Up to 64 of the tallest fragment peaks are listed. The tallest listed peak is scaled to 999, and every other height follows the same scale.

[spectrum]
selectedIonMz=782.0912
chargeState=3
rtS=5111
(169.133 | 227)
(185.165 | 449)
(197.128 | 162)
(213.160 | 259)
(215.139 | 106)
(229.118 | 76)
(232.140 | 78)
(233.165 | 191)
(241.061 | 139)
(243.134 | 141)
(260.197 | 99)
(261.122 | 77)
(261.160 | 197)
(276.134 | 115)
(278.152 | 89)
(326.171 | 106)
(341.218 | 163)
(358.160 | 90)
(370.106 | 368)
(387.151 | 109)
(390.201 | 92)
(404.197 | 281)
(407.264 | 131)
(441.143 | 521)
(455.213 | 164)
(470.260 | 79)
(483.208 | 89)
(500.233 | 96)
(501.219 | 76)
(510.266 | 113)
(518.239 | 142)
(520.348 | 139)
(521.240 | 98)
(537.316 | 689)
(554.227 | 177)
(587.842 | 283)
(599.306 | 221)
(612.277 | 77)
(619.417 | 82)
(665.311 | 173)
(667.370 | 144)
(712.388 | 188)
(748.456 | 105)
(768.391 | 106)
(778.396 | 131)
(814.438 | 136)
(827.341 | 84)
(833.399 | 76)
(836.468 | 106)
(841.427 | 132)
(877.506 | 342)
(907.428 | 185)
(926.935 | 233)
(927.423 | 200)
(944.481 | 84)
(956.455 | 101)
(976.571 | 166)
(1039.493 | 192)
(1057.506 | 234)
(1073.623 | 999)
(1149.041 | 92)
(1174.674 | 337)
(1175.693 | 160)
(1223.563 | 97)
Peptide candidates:
- VIQEELEDTITPVEEVLFLK | confident, 99%
Modifications: none
Chemical formula: C107H174N22O36
Monoisotopic mass: 2343.2461 Da
Precursor error: +2.4 ppm
Share of listed intensity explained: 63%
Bond coverage: 17 of 19
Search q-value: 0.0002
Neutral mass: 2343.252 Da
Labelled peaks:
169.133 → int. PV-CO
185.165 → a2
197.128 → int. PV
213.160 → b2
215.139 → int. TI
229.118 → int. VE
233.165 → int. LF-CO
243.134 → int. EL
260.197 → y2
261.160 → int. LF
326.171 → int. PVE
341.218 → b3
358.160 → int. LED
387.151 → int. QEE
407.264 → y3
455.213 → int. PVEE
470.260 → b4
500.233 → int. IQEE
501.219 → int. EELE
520.348 → y4
537.316 → y9²⁺
587.842 → y10²⁺
599.306 → b5
619.417 → y5
667.370 → int. PVEEVL
712.388 → b6
748.456 → y6
841.427 → b7
877.506 → y7
956.455 → b8
976.571 → y8
1039.493 → b9-H2O
1057.506 → b9
1073.623 → y9
1174.674 → y10

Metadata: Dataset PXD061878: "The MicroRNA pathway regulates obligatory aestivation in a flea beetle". The sample was taken from Psylliodes chrysocephalus. Conditions of this sample: material: whole body, adult females (pool of 4). Digestion was done with trypsin. Data were collected with HCD fragmentation on Q Exactive.